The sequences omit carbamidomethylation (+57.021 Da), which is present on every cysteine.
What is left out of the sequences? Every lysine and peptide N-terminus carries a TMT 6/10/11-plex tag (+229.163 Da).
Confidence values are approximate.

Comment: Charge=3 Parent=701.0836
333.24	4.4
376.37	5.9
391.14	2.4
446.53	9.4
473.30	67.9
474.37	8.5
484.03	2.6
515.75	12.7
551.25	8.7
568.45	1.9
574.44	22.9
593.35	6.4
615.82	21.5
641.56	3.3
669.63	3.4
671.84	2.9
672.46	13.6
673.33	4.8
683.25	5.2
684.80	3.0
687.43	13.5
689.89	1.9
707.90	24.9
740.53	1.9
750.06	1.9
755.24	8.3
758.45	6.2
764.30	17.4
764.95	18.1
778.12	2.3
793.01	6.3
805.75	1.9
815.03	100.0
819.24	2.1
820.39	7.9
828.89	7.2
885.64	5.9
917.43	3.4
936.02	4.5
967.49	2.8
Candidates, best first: {"IATCEILAELAITPK": "99%"}
Modifications: only the fixed ones | Error: +0.9 ppm | Share of listed intensity explained: 73% | Protein: Histidine ammonia-lyase (PAPYR_117, A0ABQ8UWS1) | Taxon: Paratrimastix pyriformis | Neutral mass: 2100.229 Da | Cleavage: one end was not made by the enzyme
Annotation: 376.37 [y1], 473.30 [y2], 474.37 [y2 isotope], 515.75 [b7++], 551.25 [b8++], 574.44 [y3], 615.82 [b9++], 672.46 [b10++], 687.43 [y4], 707.90 [b11++], 758.45 [y5], 764.30 [b12++], 815.03 [b13++], 917.43 [b6]

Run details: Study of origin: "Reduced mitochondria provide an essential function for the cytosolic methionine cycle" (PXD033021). Sampled organism(s): Paratrimastix pyriformis. Experimental condition: material: cells; tmt channels: differential centrifugation subcellular fractions (LOPIT). Proteolysis was carried out with trypsin. Fragmentation was carried out by CID, with Orbitrap Fusion as the instrument. Low-resolution MS/MS; allow 0.5 m/z on fragment masses.